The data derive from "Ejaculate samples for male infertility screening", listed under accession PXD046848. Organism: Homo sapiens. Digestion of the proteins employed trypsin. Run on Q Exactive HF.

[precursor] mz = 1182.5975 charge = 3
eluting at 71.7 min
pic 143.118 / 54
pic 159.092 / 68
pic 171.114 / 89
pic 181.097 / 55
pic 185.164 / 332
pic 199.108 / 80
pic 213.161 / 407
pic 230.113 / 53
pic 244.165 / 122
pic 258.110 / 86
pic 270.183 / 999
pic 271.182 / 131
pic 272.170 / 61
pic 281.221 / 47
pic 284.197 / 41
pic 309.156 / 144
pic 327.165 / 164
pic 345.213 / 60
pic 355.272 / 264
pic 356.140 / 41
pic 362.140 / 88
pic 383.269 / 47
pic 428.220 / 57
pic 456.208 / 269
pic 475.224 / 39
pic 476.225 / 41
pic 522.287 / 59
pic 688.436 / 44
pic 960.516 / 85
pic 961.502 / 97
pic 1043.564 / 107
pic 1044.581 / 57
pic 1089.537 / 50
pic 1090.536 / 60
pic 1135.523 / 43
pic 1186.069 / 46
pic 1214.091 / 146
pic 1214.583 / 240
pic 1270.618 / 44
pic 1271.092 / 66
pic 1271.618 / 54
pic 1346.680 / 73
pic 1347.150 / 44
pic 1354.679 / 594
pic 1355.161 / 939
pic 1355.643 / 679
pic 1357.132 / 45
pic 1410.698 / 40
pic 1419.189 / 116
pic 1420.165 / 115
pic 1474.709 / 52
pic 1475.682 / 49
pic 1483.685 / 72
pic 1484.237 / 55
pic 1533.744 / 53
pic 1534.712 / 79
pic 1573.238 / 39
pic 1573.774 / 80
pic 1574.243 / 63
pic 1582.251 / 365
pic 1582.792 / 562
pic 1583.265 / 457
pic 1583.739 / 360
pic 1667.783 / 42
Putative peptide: VLGLPTQEPALGTTC[+71.0371]YASGWGSIEPEEFLRPR (30%)
Observed mass: 3544.771 Da
Marked peaks: 159.092: W immonium; 185.164: a2; 213.161: b2; 270.183: b3; 271.182: y4++; 272.170: y2; 284.197: int. LGL; 309.156: int. PTQ-H2O; 327.165: int. PTQ; 355.272: a4; 383.269: b4; 456.208: int. PTQE; 522.287: y8++; 688.436: y5; 1043.564: y8; 1214.091: y21++; 1214.583: y21++ isotope; 1270.618: y22++; 1354.679: y24++; 1419.189: y25++; 1474.709: y26-NH3++; 1533.744: y27++; 1573.238: y28-H2O++; 1573.774: y28-NH3++; 1582.251: y28++